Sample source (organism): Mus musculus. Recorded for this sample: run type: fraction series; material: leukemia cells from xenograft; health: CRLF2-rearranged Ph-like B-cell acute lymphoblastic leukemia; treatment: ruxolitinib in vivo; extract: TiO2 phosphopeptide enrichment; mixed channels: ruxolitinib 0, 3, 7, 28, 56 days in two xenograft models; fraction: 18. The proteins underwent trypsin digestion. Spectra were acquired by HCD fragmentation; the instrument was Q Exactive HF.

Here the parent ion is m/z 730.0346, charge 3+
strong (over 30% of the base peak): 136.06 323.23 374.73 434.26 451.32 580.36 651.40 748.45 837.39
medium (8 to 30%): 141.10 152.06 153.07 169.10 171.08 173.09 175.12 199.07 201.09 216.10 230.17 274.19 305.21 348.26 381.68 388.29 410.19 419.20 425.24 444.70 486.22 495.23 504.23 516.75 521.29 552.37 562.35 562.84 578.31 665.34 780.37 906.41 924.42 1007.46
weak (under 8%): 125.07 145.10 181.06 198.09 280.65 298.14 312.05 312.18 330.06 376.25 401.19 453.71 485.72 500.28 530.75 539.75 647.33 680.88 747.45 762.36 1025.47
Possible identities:
1. [+304.2071]-ESGSDGSTAESQPAEK[+304.2071] | 0.99
Modifications: a TMTpro tag on the N-terminus and a TMTpro tag on K16; Calculated mass: 2187.0788 Da; Bond coverage: 12 of 15; From protein: Deoxynucleotidyltransferase terminal-interacting protein 2 (Dnttip2, Q8R2M2); Protein's organism: Mus musculus; Residues the ladder does not order: A9-Q12
Annotated peaks:
y4	748.45
y1	451.32
y2	580.36
y3	651.40
b6	837.39
b1	434.26
y4^2+	374.73
intact tag	305.21
b5	780.37
internal PA	169.10
internal AE	201.09
internal PA-28	141.10
b3	578.31
b4	665.34
internal TA	173.09
b7-18	906.41
y2-18	562.35
b7	924.42
b8-18	1007.46
b2	521.29
internal SQ	216.10
internal PAE	298.14
b4-18	647.33
internal TA-28	145.10
b8	1025.47
internal SQ-18	198.09
b5-18	762.36